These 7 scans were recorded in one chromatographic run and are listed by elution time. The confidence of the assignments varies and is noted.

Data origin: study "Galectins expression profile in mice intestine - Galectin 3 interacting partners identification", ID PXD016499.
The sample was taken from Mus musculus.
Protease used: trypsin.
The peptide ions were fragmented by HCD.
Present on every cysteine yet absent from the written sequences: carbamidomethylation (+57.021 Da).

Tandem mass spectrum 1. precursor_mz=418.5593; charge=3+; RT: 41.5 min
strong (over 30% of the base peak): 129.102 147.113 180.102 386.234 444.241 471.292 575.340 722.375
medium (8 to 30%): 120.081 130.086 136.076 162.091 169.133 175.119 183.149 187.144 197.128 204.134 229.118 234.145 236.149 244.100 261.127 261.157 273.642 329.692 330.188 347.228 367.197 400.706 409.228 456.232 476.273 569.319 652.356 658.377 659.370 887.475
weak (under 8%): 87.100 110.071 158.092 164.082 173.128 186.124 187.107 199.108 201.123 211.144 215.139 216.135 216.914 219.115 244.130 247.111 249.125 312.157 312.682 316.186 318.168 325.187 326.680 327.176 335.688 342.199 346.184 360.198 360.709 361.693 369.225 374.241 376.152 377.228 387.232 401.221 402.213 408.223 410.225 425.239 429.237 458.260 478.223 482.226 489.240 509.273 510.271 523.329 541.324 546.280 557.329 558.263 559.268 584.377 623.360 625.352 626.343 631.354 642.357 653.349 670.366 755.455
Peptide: [+26.0157]-HRPELIDYGK
Estimated confidence: 0.45
Other candidates: something else (0.55)
What each peak is: {"147.113": "y1", "204.134": "y2", "367.197": "y3", "482.226": "y4", "164.082": "b1", "546.280": "b4", "273.642": "b4^2+", "659.370": "b5", "330.188": "b5^2+", "887.475": "b7", "444.241": "b7^2+", "129.102": "y1-18", "130.086": "y1-17", "186.124": "y2-18", "187.107": "y2-17", "346.184": "y6-17^2+", "110.071": "imm(H)", "136.076": "imm(Y)"}

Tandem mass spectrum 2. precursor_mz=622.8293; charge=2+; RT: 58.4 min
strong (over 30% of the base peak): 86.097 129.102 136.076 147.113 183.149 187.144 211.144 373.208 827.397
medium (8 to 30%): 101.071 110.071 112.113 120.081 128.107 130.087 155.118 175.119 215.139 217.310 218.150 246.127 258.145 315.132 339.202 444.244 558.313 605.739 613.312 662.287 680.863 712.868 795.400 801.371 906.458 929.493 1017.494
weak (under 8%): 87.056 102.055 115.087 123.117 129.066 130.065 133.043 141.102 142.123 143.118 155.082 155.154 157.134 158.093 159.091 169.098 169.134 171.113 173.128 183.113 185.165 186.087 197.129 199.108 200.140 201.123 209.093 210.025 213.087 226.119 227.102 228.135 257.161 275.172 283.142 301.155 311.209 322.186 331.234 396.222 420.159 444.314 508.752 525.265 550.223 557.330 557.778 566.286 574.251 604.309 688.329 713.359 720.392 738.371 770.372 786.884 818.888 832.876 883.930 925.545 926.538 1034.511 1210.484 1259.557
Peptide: [+26.0157]-LAQGEYIAPEK
Estimated confidence: 0.90
What each peak is: {"147.113": "y1", "373.208": "y3", "444.244": "y4", "557.330": "y5", "720.392": "y6", "906.458": "y8", "1034.511": "y9", "211.144": "b2", "339.202": "b3", "396.222": "b4", "525.265": "b5", "688.329": "b6", "129.102": "y1-18", "130.087": "y1-17", "258.145": "y2-18", "1017.494": "y9-17", "508.752": "y9-18^2+", "112.113": "a1", "183.149": "a2", "311.209": "a3", "86.097": "imm(L/I)", "101.071": "imm(Q)", "102.055": "imm(E)", "136.076": "imm(Y)"}

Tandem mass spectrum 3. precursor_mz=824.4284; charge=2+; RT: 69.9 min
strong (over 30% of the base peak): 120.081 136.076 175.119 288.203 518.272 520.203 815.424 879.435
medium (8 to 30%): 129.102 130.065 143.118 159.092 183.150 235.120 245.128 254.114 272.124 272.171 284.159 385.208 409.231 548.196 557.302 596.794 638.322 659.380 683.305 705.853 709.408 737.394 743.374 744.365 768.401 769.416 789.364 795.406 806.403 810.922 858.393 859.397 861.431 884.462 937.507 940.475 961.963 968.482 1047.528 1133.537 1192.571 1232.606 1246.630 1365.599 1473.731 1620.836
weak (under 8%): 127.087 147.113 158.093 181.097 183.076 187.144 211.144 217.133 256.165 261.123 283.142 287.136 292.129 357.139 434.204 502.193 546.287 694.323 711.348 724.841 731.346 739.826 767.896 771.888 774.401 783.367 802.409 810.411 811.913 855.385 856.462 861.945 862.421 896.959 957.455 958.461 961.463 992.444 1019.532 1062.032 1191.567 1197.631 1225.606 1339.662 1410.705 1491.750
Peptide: [+42.0106]-ASALIDRPAPYFER
Estimated confidence: 0.85
Other candidates: something else (0.15)
What each peak is: {"175.119": "y1", "711.348": "y5", "879.435": "y7", "518.272": "y8^2+", "767.896": "y13^2+", "272.124": "b3", "385.208": "b4", "769.416": "b7", "937.507": "b9", "1197.631": "b11", "1473.731": "b13", "158.093": "y1-17", "287.136": "y2-17", "434.204": "y3-17", "694.323": "y5-17", "861.431": "y7-18", "862.421": "y7-17", "1133.537": "y9-17", "1246.630": "y10-17", "183.076": "b2-18", "254.114": "b3-18", "815.424": "p-18^2+", "120.081": "imm(F)", "136.076": "imm(Y)", "768.401": "y13^2+ M+1"}

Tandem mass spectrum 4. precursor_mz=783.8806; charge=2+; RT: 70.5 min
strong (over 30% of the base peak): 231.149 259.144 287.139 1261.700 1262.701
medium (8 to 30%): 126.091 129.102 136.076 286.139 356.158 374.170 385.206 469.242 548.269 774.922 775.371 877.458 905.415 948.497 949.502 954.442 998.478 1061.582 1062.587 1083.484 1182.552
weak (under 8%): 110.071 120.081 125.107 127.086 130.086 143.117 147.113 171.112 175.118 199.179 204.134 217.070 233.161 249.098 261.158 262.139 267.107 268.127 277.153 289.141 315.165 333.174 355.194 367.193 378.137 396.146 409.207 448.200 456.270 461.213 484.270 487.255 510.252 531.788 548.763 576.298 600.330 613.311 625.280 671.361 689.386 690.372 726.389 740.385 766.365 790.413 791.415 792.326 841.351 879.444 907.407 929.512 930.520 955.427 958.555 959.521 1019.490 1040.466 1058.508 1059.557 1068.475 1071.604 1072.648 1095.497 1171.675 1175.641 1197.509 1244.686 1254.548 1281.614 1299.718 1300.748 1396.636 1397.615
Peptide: [+42.0106]-KDVVELTDDTFDK
Estimated confidence: 0.85
Other candidates: something else (0.15)
What each peak is: {"147.113": "y1", "262.139": "y2", "409.207": "y3", "510.252": "y4", "625.280": "y5", "841.351": "y7", "954.442": "y8", "1083.484": "y9", "1182.552": "y10", "1281.614": "y11", "1396.636": "y12", "171.112": "b1", "286.139": "b2", "385.206": "b3", "484.270": "b4", "613.311": "b5", "129.102": "y1-18", "130.086": "y1-17", "268.127": "b2-18", "367.193": "b3-18", "355.194": "b6-17^2+", "1040.466": "b9-17", "143.117": "a1", "775.371": "p-17^2+", "120.081": "imm(F)"}

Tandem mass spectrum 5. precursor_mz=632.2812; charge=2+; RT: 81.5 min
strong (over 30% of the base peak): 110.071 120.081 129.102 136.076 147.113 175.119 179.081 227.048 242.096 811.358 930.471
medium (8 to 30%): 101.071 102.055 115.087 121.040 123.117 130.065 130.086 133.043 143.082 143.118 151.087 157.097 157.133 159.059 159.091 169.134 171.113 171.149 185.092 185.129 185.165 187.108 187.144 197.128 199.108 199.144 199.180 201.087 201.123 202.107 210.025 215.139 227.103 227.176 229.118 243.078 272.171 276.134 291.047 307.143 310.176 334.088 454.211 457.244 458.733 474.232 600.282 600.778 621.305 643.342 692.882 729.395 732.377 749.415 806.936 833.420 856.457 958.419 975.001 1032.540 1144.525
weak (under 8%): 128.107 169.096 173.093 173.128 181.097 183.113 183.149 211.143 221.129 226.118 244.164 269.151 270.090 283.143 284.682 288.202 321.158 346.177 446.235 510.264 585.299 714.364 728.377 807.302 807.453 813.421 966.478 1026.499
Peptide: [+26.0157]-CM[+15.9949]PTFQFYK
Estimated confidence: 0.90
What each peak is: {"147.113": "y1", "310.176": "y2", "457.244": "y3", "585.299": "y4", "732.377": "y5", "833.420": "y6", "930.471": "y7", "334.088": "b2", "129.102": "y1-18", "130.086": "y1-17", "270.090": "b2-64", "159.059": "a1", "600.282": "p-64^2+", "346.177": "int. PTF", "474.232": "int. PTFQ", "621.305": "int. PTFQF", "101.071": "imm(Q)", "120.081": "imm(F)", "133.043": "imm(C(cam))", "136.076": "imm(Y)", "600.778": "p-64^2+ M+1"}

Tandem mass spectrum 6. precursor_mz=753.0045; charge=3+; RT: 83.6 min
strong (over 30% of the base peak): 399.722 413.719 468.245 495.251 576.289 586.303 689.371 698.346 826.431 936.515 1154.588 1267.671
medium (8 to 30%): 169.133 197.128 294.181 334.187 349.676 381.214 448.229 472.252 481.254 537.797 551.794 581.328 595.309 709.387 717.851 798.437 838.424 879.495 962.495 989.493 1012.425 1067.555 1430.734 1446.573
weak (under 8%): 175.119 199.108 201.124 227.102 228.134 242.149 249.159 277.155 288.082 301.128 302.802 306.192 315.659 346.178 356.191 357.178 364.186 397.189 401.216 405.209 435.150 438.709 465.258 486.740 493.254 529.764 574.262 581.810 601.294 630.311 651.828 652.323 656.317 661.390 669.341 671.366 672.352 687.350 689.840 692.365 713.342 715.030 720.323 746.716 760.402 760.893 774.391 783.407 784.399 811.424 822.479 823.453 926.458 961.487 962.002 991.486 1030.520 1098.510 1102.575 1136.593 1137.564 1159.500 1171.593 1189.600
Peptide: no confident match

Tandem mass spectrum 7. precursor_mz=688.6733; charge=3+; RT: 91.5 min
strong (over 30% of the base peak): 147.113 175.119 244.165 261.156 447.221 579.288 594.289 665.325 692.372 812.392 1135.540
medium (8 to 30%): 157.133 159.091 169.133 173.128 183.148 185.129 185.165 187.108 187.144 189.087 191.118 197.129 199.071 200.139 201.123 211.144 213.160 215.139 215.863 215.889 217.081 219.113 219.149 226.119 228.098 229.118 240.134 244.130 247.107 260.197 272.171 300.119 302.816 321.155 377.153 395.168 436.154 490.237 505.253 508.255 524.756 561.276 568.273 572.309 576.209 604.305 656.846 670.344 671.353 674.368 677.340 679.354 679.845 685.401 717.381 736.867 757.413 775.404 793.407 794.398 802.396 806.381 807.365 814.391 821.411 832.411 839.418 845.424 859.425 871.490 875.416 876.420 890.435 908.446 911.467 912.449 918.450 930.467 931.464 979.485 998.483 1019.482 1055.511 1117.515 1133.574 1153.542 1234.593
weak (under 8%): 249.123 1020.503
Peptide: [+42.0106]-NHTLALTDTGSVFAFGENK
Estimated confidence: 0.85
Other candidates: something else (0.15)
What each peak is: {"147.113": "y1", "261.156": "y2", "447.221": "y4", "594.289": "y5", "665.325": "y6", "812.392": "y7", "911.467": "y8", "998.483": "y9", "1055.511": "y10", "395.168": "b3", "508.255": "b4", "579.288": "b5", "692.372": "b6", "908.446": "b8", "505.253": "b9^2+", "1153.542": "b11", "244.130": "y2-17", "377.153": "b3-18", "490.237": "b4-18", "561.276": "b5-18", "674.368": "b6-18", "775.404": "b7-18", "890.435": "b8-18", "524.756": "b10-18^2+", "1135.540": "b11-18", "568.273": "b11-18^2+", "1234.593": "b12-18", "157.133": "int. LA-28", "185.129": "int. LA", "187.108": "int. SV", "187.144": "int. TL-28", "189.087": "int. TD-28", "191.118": "int. FA-28", "197.129": "int. TL-18", "199.071": "int. TD-18", "215.139": "int. TL", "217.081": "int. TD", "219.113": "int. FA"}